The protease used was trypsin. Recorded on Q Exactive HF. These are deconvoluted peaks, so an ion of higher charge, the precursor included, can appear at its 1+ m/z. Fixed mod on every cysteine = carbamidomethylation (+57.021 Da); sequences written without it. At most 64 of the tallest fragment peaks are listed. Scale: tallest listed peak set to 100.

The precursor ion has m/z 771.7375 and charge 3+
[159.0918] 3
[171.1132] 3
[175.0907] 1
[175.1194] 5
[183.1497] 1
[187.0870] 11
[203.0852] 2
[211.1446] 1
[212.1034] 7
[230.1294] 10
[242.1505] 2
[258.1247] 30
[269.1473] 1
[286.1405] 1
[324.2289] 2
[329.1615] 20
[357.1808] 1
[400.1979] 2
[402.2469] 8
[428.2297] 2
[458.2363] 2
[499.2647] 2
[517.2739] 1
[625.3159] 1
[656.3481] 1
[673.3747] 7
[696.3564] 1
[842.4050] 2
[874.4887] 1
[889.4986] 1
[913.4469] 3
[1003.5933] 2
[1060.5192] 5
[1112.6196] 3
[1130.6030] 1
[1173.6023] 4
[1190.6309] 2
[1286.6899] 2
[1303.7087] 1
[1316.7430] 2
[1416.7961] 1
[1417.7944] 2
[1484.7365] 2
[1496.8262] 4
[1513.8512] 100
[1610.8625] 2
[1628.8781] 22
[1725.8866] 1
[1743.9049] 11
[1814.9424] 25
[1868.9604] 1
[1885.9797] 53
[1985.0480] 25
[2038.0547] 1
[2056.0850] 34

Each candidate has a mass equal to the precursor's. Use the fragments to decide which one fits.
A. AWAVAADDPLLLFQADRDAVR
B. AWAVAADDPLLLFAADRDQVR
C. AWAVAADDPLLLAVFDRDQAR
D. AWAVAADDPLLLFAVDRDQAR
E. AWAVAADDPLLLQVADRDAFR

B: AWAVAADDPLLLFAADRDQVR. Matched b and y ions by option: 15 for A, 18 for B, 15 for C, 15 for D and 15 for E.

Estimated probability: 99%
Fragment ions: 175.1194 -> y1; 402.2469 -> y3; 517.2739 -> y4; 673.3747 -> y5; 1190.6309 -> y10; 1303.7087 -> y11; 1416.7961 -> y12; 1513.8512 -> y13; 1628.8781 -> y14; 1743.9049 -> y15; 1814.9424 -> y16; 1885.9797 -> y17; 1985.0480 -> y18; 2056.0850 -> y19; 258.1247 -> b2; 329.1615 -> b3; 428.2297 -> b4; 499.2647 -> b5; 656.3481 -> y5-17; 842.4050 -> y7-17; 913.4469 -> y8-17; 1060.5192 -> y9-17; 1173.6023 -> y10-17; 1286.6899 -> y11-17; 1496.8262 -> y13-17; 1610.8625 -> y14-18; 1725.8866 -> y15-18; 1868.9604 -> y17-17; 230.1294 -> a2; 171.1132 -> internal AV; 183.1497 -> internal PL-28; 211.1446 -> internal PL; 242.1505 -> internal AVA; 324.2289 -> internal PLL; 400.1979 -> internal RDQ; 159.0918 -> immonium W; 1417.7944 -> y12 iso1